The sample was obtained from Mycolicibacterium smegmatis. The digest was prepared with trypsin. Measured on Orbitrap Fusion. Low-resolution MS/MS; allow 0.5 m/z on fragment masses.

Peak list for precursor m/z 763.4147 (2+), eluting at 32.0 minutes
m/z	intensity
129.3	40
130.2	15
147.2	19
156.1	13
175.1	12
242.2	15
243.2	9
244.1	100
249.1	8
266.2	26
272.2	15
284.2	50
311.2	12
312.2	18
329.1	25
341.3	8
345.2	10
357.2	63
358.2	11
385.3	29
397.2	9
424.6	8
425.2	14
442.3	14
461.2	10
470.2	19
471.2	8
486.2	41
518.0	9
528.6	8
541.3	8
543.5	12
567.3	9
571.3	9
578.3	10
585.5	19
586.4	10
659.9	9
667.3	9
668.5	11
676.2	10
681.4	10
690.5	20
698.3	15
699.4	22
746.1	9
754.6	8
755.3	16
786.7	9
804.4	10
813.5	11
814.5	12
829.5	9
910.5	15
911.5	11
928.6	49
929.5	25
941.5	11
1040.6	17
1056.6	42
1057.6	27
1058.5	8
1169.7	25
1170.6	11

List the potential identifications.
GGELLKDDIVTTHK
Confidence: firm, 99%

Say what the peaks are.
147.2 -> y1, 244.1 -> b3, 266.2 -> y2-H2O, 284.2 -> y2, 329.1 -> a4, 357.2 -> b4, 358.2 -> b4 M+1, 385.3 -> y3, 442.3 -> a5, 470.2 -> b5, 471.2 -> b5 M+1, 486.2 -> y4, 528.6 -> y9 2+, 567.3 -> y5-H2O, 585.5 -> y5 or y10 2+, 681.4 -> y6-NH3, 698.3 -> y6, 754.6 -> p-H2O 2+, 813.5 -> y7, 928.6 -> y8, 929.5 -> y8 M+1, 941.5 -> b9, 1040.6 -> b10, 1056.6 -> y9, 1057.6 -> y9 M+1, 1169.7 -> y10, 1170.6 -> y10 M+1

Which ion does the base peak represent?
m/z 244.1 represents b3, namely the first 3 residues (GGE), charge 1+.

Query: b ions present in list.
b3, b4, b5, b9 and b10.